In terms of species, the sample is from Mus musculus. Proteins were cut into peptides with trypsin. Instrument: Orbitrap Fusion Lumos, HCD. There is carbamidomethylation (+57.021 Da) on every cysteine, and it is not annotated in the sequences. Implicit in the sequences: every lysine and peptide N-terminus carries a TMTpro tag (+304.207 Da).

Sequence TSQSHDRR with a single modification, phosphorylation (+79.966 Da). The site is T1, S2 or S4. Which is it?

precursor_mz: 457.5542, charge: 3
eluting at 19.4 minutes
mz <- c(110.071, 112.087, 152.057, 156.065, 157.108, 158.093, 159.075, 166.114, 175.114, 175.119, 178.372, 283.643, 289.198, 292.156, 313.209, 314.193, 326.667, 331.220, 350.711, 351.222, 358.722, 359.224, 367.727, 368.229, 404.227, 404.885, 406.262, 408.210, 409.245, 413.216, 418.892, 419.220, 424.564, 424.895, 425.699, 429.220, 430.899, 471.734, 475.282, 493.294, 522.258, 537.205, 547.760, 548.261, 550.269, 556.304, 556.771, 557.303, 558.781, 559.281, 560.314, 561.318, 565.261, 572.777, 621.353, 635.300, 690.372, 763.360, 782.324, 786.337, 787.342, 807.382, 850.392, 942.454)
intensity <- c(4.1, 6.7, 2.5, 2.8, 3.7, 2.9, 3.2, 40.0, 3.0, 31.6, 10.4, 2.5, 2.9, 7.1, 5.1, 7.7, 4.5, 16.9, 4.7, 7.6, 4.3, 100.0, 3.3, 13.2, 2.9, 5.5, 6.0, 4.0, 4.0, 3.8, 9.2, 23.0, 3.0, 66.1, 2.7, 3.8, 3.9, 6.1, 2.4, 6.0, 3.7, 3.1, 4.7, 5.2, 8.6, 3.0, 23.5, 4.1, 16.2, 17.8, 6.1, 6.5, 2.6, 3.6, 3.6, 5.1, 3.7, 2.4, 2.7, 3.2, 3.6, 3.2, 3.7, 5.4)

Answer: S4 (TSQS[Phospho]HDRR). On the basis of b2 at 493.294 and b3 at 621.353, the site that fits is S4, not S2. Compatible with b1 at 406.262, b2 at 493.294 and b3 at 621.353: S4. Not compatible: T1.

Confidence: 99%
Annotation: 175.119 = y1 | 331.220 = y2 | 166.114 = y2++ | 292.156 = y4++ | 406.262 = b1 | 493.294 = b2 | 621.353 = b3 | 157.108 = y1-H2O | 158.093 = y1-NH3 | 313.209 = y2-H2O | 314.193 = y2-NH3 | 429.220 = y3-NH3 | 283.643 = y4-NH3++ | 326.667 = y5-H3PO4++ | 475.282 = b2-H2O | 690.372 = b4-H3PO4 | 942.454 = b6-H3PO4 | 471.734 = b6-H3PO4++ | 424.895 = precursor-H3PO4+++ | 110.071 = H immonium | 112.087 = R-NH3 immonium